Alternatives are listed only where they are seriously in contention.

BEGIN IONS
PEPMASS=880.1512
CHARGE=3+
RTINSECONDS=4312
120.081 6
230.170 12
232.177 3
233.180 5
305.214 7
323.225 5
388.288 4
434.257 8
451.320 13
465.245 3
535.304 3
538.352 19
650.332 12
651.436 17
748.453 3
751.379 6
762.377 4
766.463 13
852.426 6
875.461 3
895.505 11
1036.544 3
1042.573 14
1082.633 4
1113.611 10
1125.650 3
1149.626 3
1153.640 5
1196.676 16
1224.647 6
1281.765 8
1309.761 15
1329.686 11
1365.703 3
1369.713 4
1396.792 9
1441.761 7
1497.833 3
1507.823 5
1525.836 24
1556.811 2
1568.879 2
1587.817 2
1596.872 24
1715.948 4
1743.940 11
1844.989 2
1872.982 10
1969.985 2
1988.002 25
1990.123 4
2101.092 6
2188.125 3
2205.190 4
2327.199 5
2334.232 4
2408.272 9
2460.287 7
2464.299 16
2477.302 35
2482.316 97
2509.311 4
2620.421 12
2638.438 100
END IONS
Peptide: (tmtpro)-ETDK(tmtpro)NISEAFEDLSK(tmtpro)
Confidence: 99%
Formula: C97[13C]21H191N21[15N]6O39
Monoisotopic mass: 2637.4319 Da
Matched intensity: 61%
Bonds covered: 14 of 14
Observed mass: 2637.432 Da
Residues whose order the peaks leave open: none
Marked peaks: 451.32: y1, 538.35: y2, 651.44: y3, 766.46: y4, 895.51: y5, 1042.57: y6, 1113.61: y7, 1329.69: y9, 1556.81: y11, 2205.19: y14, 434.26: b1, 535.30: b2, 650.33: b3, 1082.63: b4, 1196.68: b5, 1309.76: b6, 1396.79: b7, 1525.84: b8, 1596.87: b9, 1743.94: b10, 1872.98: b11, 1988.00: b12, 2101.09: b13, 2188.13: b14, 748.45: y4-18, 1224.65: y8-18, 1507.82: b8-18, 1969.99: b12-18, 1281.77: a6, 1497.83: a8, 1568.88: a9, 1715.95: a10, 1844.99: a11, 2638.44: precursor, 120.08: immonium F, 305.21: intact tag

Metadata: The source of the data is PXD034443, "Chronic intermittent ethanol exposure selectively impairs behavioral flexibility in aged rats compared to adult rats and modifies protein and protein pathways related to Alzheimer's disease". The sample material stems from Rattus norvegicus. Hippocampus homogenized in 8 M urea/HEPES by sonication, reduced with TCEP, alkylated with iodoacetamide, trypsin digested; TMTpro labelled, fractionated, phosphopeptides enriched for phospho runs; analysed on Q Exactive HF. The protease here was trypsin. The peptides were measured on Q Exactive HF.